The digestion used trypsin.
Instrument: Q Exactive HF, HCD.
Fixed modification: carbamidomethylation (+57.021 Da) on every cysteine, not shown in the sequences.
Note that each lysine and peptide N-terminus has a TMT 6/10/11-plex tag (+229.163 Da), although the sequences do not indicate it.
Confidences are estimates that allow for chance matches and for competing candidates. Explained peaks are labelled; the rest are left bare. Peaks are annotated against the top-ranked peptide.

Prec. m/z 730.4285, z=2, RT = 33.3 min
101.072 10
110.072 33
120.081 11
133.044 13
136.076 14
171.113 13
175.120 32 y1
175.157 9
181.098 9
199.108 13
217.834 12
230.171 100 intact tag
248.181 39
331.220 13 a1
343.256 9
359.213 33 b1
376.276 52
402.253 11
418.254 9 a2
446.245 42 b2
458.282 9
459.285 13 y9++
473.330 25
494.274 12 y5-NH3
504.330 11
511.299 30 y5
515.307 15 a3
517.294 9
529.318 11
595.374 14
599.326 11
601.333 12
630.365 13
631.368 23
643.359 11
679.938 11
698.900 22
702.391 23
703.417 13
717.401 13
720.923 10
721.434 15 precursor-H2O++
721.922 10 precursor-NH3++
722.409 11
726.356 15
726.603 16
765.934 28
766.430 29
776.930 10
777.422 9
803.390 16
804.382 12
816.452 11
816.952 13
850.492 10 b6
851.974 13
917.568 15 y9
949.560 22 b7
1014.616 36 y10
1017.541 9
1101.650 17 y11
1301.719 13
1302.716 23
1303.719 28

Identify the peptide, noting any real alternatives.
ESPPPLVPPAAR
Assignment confidence: near certain
Alternatives: n/a